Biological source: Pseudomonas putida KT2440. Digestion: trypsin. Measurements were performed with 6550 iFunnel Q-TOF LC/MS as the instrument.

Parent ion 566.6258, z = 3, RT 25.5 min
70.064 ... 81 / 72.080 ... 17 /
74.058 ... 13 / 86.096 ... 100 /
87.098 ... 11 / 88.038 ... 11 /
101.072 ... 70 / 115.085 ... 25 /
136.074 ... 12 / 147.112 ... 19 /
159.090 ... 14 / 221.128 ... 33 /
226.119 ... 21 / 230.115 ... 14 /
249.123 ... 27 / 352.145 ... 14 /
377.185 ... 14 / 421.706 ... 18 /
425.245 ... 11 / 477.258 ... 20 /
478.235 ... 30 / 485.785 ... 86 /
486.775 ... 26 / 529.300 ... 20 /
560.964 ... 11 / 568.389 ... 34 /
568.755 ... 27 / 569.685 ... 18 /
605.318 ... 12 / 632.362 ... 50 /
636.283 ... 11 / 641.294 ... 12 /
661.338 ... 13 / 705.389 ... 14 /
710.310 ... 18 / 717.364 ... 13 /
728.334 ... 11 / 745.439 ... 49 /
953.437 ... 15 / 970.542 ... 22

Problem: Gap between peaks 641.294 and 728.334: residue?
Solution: The gap amounts to 87.040; the matching residue is serine (S) at residue mass 87.032.

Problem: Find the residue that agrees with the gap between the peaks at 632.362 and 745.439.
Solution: Gap 113.077: leucine or isoleucine (L/I), residue mass 113.084.

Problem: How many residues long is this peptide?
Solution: It has 15 residues.

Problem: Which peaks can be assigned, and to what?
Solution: 86.096 L/I immonium | 485.785 y9^2 | 70.064 P immonium | 101.072 Q immonium | 632.362 y6 | 745.439 y7 | 221.128 a2 | 478.235 b4 | 249.123 b2 | 970.542 y9 | 226.119 int(PQ) | 529.300 y10^2 | 147.112 y1 | 710.310 b6-H2O | 72.080 V immonium | 953.437 b8 | 377.185 b3 | 230.115 int(QT) | 136.074 Y immonium | 641.294 b5 | 87.098 L/I immonium iso1 | 728.334 b6 | 560.964 precursor-NH3^3

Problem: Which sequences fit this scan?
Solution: TFQTYSPQIDSLAVK (99%)

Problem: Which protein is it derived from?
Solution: Large ribosomal subunit protein bL19 (rplS, Q88MV3), residues 74 to 88.

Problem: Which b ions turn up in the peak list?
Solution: b2, b3, b4, b5, b6 and b8.